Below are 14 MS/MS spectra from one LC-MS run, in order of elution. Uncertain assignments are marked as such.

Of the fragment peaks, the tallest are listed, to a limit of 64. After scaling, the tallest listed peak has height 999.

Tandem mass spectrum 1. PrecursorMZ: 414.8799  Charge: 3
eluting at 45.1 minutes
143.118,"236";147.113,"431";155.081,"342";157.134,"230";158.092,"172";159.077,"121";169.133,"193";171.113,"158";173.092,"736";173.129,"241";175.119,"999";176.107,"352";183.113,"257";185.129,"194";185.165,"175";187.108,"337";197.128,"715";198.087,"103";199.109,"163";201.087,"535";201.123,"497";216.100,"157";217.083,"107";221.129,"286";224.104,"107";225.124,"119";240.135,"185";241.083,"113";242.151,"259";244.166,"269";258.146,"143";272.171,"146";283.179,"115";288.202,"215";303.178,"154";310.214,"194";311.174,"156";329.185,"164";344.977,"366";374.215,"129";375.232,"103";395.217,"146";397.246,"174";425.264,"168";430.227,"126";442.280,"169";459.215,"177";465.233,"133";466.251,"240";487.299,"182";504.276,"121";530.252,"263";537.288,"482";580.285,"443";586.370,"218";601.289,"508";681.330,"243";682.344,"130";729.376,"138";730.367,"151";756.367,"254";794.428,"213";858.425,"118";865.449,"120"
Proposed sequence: AEIAGSIAAHM(ox)R
Confidence: probable
Peak identities: 158.092 (y1-NH3); 173.092 (a2); 175.119 (y1); 198.087 (internal AGS-H2O); 201.087 (b2); 216.100 (internal AGS); 240.135 (internal GSI-H2O); 242.151 (internal IAG); 258.146 (internal GSI); 329.185 (internal IAGS); 395.217 (y3-CH4SO); 459.215 (y3); 465.233 (y9^2); 466.251 (y4-CH4SO); 530.252 (y4); 537.288 (y5-CH4SO); 601.289 (y5); 794.428 (y8-CH4SO); 858.425 (y8)

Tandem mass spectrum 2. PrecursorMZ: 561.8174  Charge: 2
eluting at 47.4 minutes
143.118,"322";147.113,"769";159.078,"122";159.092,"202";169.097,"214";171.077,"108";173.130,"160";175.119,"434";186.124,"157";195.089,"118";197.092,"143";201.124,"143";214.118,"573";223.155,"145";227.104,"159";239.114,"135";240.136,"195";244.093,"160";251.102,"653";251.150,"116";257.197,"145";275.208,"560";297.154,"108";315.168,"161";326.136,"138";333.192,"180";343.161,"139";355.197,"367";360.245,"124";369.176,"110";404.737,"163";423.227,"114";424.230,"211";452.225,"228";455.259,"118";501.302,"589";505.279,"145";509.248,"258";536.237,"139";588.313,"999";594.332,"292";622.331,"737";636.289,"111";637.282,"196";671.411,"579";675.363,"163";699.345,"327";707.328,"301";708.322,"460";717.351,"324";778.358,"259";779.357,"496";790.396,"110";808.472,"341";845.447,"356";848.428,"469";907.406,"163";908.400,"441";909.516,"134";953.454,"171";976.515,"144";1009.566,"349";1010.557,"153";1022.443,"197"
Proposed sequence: GGVTHGLPEKK
Confidence: secure
Peak identities: 147.113 (y1); 186.124 (a3); 214.118 (b3); 257.197 (y2-H2O); 275.208 (y2); 297.154 (b4-H2O); 315.168 (b4); 355.197 (internal PEK); 404.737 (y7^2); 424.230 (a5); 452.225 (b5); 455.259 (y8^2); 501.302 (y4); 509.248 (b6); 594.332 (a7); 622.331 (b7); 671.411 (y6); 808.472 (y7); 848.428 (b9); 909.516 (y8); 976.515 (b10)

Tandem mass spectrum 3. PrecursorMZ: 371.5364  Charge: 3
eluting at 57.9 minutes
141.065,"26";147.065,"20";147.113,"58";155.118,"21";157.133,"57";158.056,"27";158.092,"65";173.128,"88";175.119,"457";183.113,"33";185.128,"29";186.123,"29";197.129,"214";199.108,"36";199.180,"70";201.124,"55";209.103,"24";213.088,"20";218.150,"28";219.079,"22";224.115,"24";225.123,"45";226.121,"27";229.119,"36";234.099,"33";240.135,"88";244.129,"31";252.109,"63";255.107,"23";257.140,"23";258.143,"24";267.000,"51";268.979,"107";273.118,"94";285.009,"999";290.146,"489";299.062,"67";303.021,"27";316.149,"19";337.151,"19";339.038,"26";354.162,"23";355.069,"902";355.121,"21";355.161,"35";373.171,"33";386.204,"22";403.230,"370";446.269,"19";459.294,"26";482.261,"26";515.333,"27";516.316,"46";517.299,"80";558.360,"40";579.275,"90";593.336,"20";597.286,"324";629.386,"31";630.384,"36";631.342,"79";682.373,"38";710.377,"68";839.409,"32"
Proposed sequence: (pyro)-ELEKDLIDR
Confidence: favoured
Peak identities: 158.092 (y1-NH3); 175.119 (y1); 197.129 (a2); 225.123 (b2); 273.118 (y2-NH3); 290.146 (y2); 354.162 (b3); 355.161 (internal EKD-H2O); 373.171 (internal EKD); 386.204 (y3-NH3); 403.230 (y3); 482.261 (b4); 516.316 (y4); 579.275 (b5-H2O); 597.286 (b5); 631.342 (y5); 682.373 (a6); 710.377 (b6)

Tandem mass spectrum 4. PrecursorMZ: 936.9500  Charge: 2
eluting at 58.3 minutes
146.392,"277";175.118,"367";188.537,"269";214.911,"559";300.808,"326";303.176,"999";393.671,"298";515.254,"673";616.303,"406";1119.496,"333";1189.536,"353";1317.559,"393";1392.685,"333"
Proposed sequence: IAAAEVQADSHYTPDQR via the M+1 peak
Confidence: probable
Peak identities: 175.118 (y1); 303.176 (y2); 515.254 (y4); 616.303 (y5)

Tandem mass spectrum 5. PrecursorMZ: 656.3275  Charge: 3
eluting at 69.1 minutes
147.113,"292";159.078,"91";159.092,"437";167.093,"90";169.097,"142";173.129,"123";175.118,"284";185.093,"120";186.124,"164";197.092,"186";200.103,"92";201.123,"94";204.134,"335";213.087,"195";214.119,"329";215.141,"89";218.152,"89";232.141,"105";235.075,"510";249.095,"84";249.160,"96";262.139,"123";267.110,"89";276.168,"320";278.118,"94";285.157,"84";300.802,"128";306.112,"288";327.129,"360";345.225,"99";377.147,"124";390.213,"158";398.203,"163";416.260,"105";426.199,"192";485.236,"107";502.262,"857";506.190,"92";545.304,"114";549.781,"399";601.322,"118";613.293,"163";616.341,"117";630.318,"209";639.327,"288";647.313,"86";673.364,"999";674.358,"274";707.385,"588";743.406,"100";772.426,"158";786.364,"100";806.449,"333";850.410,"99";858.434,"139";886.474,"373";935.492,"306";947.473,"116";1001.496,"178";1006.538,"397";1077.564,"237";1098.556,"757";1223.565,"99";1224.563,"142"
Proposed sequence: MKDLH(cam)LGEQDLQPETR
Confidence: outside chance
Lower-ranked matches: MK(cam)DLHLGEQDLQPETR (outside chance)
Peak identities (first sequence): 175.118 (y1); 276.168 (y2); 485.236 (y4-NH3); 502.262 (y4); 613.293 (y5-NH3); 630.318 (y5); 743.406 (y6); 858.434 (y7); 1224.563 (b10)

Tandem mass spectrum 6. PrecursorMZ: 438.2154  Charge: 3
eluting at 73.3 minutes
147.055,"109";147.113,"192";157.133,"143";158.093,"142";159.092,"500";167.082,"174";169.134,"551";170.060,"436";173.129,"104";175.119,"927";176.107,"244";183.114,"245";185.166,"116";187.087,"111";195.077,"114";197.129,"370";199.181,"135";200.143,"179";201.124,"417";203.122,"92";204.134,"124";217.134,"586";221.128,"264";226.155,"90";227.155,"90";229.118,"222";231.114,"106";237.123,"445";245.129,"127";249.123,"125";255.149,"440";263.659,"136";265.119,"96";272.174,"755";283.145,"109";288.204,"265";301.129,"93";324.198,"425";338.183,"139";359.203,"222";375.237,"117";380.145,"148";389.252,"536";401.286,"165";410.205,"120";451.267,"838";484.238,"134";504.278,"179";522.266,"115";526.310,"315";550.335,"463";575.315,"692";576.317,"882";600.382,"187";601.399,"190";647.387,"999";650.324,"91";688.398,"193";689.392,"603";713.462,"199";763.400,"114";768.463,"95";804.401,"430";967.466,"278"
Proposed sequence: PFTYDYHTLR
Confidence: secure
Peak identities: 158.093 (y1-NH3); 175.119 (y1); 217.134 (a2); 245.129 (b2); 255.149 (y4-NH3^2); 263.659 (y4^2); 288.204 (y2); 380.145 (internal TYD); 389.252 (y3); 484.238 (y7^2); 526.310 (y4); 804.401 (y6); 967.466 (y7)

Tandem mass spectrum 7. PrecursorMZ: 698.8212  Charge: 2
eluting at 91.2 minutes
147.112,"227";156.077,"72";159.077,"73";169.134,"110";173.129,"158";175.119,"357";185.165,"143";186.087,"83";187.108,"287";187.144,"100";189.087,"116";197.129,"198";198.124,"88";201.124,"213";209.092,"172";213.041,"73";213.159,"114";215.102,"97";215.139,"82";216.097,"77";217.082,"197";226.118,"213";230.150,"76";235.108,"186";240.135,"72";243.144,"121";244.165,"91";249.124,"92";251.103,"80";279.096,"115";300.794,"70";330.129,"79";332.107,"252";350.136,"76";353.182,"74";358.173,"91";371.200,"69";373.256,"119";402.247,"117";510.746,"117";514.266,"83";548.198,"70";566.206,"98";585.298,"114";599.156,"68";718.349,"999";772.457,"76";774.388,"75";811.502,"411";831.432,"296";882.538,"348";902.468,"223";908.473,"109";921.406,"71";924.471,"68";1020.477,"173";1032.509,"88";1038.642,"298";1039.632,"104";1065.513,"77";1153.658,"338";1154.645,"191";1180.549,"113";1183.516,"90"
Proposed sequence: SEDYALPSYVD(-h2o)R
Confidence: probable
Peak identities: 175.119 (y1); 189.087 (a2); 217.082 (b2); 332.107 (b3); 371.200 (y3); 548.198 (b5-H2O); 566.206 (b5); 718.349 (y6); 831.432 (y7); 902.468 (y8); 1180.549 (y10)

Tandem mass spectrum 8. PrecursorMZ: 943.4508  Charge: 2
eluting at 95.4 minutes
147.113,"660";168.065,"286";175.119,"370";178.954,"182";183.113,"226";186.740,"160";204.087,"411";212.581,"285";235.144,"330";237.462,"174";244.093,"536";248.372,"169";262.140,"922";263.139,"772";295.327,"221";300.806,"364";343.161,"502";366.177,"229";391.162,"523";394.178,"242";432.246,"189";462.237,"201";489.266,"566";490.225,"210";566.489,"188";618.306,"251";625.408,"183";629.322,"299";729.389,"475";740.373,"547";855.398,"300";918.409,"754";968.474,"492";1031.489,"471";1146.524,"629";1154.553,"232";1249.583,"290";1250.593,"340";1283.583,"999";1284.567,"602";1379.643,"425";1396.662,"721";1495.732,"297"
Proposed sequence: FN(deam)QVLHDIGENEGGIDK
Confidence: probable
Lower-ranked matches: FNQ(deam)VLHDIGENEGGIDK (outside chance)
Peak identities (first sequence): 147.113 (y1); 244.093 (internal N(deam)Q); 262.140 (y2); 343.161 (internal N(deam)QV); 366.177 (internal LHD); 391.162 (b3); 432.246 (y4); 462.237 (a4); 489.266 (y5); 490.225 (b4); 618.306 (y6); 740.373 (b6); 855.398 (b7); 918.409 (y9); 968.474 (b8); 1031.489 (y10); 1146.524 (y11); 1154.553 (b10); 1250.593 (b11-H2O); 1283.583 (y12); 1379.643 (b12-H2O); 1396.662 (y13); 1495.732 (y14)

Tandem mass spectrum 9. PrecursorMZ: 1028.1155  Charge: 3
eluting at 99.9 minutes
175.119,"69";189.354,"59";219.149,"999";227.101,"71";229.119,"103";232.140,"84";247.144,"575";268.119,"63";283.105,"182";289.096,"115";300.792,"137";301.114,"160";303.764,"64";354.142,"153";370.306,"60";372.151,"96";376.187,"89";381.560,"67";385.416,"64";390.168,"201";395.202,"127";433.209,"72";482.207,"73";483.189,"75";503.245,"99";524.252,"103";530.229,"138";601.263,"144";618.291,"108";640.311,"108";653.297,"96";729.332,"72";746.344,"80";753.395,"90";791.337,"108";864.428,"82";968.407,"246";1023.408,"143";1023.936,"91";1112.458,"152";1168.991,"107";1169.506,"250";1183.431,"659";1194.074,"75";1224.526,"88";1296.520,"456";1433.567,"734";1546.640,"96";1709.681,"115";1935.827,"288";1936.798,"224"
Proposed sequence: FVEGNAQLC(cam)QPEYIHIC(cam)D(-h2o)GSEEEYGR
Confidence: uncertain
Lower-ranked matches: FVEGNAQLC(cam)QPEYIHIC(cam)DGS(-h2o)EEEYGR (outside chance); FVEGNAQLC(cam)QPEYIHIC(cam)DGSE(-h2o)EEYGR (outside chance)
Peak identities (first sequence): 175.119 (y1); 219.149 (a2); 227.101 (internal PE); 229.119 (internal VE); 232.140 (y2); 247.144 (b2); 283.105 (internal EGN-H2O); 289.096 (internal C(cam)Q); 301.114 (internal EGN); 372.151 (internal EGNA); 376.187 (b3); 390.168 (internal PEY); 395.202 (y3); 433.209 (b4); 524.252 (y4); 530.229 (b5-NH3); 601.263 (b6-NH3); 618.291 (b6); 640.311 (internal PEYIH); 653.297 (y5); 729.332 (b7-NH3); 746.344 (b7); 753.395 (internal PEYIHI); 968.407 (y16^2); 1023.408 (y9); 1023.936 (y17-NH3^2); 1112.458 (y18^2); 1168.991 (y19^2); 1183.431 (y10); 1224.526 (y20-NH3^2); 1296.520 (y11); 1433.567 (y12); 1546.640 (y13); 1935.827 (y16)

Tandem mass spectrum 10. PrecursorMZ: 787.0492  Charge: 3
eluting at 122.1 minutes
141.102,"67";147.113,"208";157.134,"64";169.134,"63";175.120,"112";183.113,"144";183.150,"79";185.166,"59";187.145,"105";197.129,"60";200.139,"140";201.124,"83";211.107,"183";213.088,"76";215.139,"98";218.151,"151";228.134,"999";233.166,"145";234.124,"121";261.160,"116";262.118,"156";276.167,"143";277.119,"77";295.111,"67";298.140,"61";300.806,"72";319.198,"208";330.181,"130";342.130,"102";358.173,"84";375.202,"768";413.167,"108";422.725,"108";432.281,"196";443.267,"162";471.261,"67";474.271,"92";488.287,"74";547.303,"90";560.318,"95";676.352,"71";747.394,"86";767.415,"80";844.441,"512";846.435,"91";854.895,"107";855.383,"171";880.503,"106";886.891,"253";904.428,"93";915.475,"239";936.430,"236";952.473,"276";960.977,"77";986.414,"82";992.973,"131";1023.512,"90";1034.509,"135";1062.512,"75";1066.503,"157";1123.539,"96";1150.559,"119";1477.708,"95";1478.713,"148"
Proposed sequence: unknown

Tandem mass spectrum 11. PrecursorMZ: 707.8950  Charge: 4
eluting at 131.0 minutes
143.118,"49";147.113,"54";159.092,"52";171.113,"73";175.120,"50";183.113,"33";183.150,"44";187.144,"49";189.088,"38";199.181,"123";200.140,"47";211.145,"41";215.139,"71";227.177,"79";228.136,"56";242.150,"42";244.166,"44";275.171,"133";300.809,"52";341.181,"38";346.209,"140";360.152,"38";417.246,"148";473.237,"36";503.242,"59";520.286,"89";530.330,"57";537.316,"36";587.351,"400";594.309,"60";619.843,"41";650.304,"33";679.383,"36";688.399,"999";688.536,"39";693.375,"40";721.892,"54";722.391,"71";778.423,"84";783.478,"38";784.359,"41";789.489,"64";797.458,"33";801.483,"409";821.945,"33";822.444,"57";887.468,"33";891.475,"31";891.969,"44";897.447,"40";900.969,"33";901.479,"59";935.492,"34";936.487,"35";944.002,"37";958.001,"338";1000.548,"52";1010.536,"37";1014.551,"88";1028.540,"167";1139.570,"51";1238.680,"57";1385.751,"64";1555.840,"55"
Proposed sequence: ILESDRK(cam)EPLFGISTGNIITGLAAGAK
Confidence: uncertain
Lower-ranked matches: (cam)-ILESDRKEPLFGISTGNIITGLAAGAK (outside chance); ILESDRKE(cam)PLFGISTGNIITGLAAGAK (outside chance); ILE(cam)SDRKEPLFGISTGNIITGLAAGAK (outside chance)
Peak identities (first sequence): 143.118 (internal GI-CO); 147.113 (y1); 171.113 (internal GI); 183.150 (internal PL-CO); 187.144 (internal IT-CO); 189.088 (internal ST); 199.181 (a2); 200.140 (y2-H2O); 211.145 (internal PL); 215.139 (internal IT); 227.177 (b2); 228.136 (internal NI); 242.150 (internal GLA); 275.171 (y3); 346.209 (y4); 360.152 (internal STGN); 417.246 (y5); 530.330 (y6); 587.351 (y7); 619.843 (b10^2); 688.399 (y8); 693.375 (b11^2); 721.892 (b12^2); 722.391 (b12^2 13C); 778.423 (b13^2); 783.478 (y9-H2O); 801.483 (y9); 821.945 (b14^2); 822.444 (b14^2 13C); 891.969 (b16-H2O^2); 958.001 (b17^2); 1000.548 (a8); 1010.536 (b8-H2O); 1014.551 (b18^2); 1028.540 (b8); 1238.680 (b10); 1385.751 (b11); 1555.840 (b13)

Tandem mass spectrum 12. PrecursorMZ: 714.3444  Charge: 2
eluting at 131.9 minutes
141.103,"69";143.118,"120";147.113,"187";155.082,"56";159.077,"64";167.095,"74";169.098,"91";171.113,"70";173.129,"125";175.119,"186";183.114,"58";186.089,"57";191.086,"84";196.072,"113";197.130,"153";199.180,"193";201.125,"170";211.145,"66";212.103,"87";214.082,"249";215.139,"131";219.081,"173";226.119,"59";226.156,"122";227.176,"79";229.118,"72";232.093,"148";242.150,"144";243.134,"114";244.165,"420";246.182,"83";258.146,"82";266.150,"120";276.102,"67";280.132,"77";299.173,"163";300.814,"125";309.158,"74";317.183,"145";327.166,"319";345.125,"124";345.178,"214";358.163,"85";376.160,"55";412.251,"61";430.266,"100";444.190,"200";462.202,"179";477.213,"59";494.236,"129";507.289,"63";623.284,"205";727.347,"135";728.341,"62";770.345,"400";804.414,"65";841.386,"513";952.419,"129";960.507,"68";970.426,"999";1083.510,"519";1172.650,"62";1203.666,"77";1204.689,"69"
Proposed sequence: GSSLIEAFETW(diox)R
Confidence: probable
Peak identities: 173.129 (internal SL-CO); 175.119 (y1); 183.114 (internal SL-H2O); 199.180 (internal LI-CO); 201.125 (internal SL); 214.082 (b3-H2O); 215.139 (internal IE-CO); 227.176 (internal LI); 232.093 (b3); 243.134 (internal IE); 317.183 (a4); 327.166 (b4-H2O); 345.178 (b4); 376.160 (y2-NH3); 477.213 (y3-NH3); 494.236 (y3); 623.284 (y4); 770.345 (y5); 841.386 (y6); 952.419 (y7-H2O); 970.426 (y7); 1083.510 (y8)

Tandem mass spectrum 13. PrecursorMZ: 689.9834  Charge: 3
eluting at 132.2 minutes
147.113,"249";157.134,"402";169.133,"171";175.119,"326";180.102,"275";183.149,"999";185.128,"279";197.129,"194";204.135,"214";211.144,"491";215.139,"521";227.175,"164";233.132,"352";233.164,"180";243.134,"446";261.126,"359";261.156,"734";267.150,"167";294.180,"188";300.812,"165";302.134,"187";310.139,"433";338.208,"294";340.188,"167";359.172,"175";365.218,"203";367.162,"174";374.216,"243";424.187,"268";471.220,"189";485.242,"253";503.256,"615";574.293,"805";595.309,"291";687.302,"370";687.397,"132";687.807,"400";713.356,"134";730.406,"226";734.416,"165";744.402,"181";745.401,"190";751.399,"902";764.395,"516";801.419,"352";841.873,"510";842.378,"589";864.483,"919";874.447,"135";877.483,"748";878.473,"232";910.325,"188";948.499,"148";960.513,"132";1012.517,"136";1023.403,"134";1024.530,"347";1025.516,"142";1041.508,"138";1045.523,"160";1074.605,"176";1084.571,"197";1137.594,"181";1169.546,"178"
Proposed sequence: IAPLEEGM(ox)LPFNLAEAQR plus an iron(III) ion in place of three protons (+52.911 Da), site not determined
Confidence: probable
Peak identities: 157.134 (a2); 175.119 (y1); 185.128 (b2); 374.216 (y3); 485.242 (y4-H2O); 503.256 (y4); 574.293 (y5); 801.419 (y7); 910.325 (b8); 948.499 (y8); 1023.403 (b9)

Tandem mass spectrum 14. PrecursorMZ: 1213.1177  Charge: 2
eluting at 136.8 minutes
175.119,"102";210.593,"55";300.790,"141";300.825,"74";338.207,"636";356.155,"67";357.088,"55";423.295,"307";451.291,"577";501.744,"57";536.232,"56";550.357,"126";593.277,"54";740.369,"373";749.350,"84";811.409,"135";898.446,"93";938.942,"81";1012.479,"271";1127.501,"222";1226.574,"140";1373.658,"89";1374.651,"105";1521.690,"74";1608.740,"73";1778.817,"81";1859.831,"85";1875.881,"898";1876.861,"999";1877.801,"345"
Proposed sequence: (pyro)-EILLVPGNSFFVDNSAPSSFFR
Confidence: favoured
Peak identities: 175.119 (y1); 338.207 (b3); 356.155 (internal PGNS); 423.295 (a4); 451.291 (b4); 550.357 (b5); 740.369 (y6); 811.409 (y7); 898.446 (y8); 1012.479 (y9); 1127.501 (y10); 1226.574 (y11); 1373.658 (y12); 1374.651 (y12 13C); 1778.817 (y16); 1875.881 (y17)

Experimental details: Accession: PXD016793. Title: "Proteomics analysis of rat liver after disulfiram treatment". The sample comes from Rattus norvegicus. Proteins were digested with trypsin. Fragment spectra were generated by HCD and measured on Q Exactive.